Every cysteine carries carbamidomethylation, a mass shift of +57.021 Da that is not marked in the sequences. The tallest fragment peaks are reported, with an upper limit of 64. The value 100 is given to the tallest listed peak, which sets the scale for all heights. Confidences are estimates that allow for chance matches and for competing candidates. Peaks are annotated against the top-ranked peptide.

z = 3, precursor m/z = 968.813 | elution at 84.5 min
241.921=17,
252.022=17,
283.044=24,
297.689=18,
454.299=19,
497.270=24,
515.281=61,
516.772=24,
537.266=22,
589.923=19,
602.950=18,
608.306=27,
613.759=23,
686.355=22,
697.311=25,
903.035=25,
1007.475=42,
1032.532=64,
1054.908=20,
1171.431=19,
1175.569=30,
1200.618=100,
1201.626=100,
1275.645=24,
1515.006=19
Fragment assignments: 497.270 = y5-H2O; 515.281 = y5; 516.772 = y10++; 537.266 = int PAPAEA; 608.306 = b7; 1007.475 = b11; 1032.532 = y10; 1175.569 = b13; 1200.618 = y12; 1201.626 = y12 isotope
Possible peptides:
  AAPAPAEAAEQPAVTEEAPAPASYVPSPSK [weak, 60%]

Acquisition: The sample originates from Sparus aurata. Conditions of this sample: material: liver; trial: overcrowding; time: 54 days. Digestion: trypsin. For these measurements the instrument was Q Exactive.